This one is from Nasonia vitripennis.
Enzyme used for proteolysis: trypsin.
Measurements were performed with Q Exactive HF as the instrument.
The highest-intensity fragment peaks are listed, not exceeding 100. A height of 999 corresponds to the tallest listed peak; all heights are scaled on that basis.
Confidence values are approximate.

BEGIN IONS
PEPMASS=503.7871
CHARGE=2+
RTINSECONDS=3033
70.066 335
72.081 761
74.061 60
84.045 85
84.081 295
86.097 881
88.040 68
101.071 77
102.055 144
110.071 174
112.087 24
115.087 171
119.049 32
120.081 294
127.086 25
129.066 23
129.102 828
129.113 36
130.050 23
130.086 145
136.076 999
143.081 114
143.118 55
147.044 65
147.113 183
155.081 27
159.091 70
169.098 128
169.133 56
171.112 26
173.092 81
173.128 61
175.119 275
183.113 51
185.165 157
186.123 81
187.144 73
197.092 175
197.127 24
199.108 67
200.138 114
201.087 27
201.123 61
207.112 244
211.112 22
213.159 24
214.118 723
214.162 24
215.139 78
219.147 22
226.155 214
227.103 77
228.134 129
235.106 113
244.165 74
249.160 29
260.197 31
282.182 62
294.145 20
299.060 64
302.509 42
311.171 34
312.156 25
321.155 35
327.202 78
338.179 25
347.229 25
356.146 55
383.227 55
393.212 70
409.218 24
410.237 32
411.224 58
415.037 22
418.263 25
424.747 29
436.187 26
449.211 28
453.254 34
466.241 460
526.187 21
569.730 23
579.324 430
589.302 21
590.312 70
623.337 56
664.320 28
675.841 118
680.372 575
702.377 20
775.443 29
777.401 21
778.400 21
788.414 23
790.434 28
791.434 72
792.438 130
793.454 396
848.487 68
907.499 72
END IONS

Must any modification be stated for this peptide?
No, there is none to report.

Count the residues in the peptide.
It has 9 residues.

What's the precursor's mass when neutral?
It comes to 1005.560 Da, via (m/z − 1.00728) × 2.

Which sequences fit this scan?
VNLTIGAYR - 99%

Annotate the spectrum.
175.119: y1, 338.179: y2, 409.218: y3, 466.241: y4, 579.324: y5, 680.372: y6, 793.454: y7, 907.499: y8, 214.118: b2, 327.202: b3, 321.155: y2-NH3, 449.211: y4-NH3, 775.443: y7-H2O, 197.092: b2-NH3, 410.237: b4-H2O, 411.224: b4-NH3, 186.123: a2, 101.071: internal-GA-CO, 129.066: internal-GA, 143.118: internal-IG-CO, 171.112: internal-IG, 187.144: internal-LT-CO, 197.127: internal-LT-H2O, 200.138: internal-NL-CO, 207.112: internal-AY-CO, 215.139: internal-LT, 228.134: internal-NL, 235.106: internal-AY, 72.081: immonium V, 74.061: immonium T, 86.097: immonium L/I, 112.087: immonium R-NH3, 129.113: immonium R, 136.076: immonium Y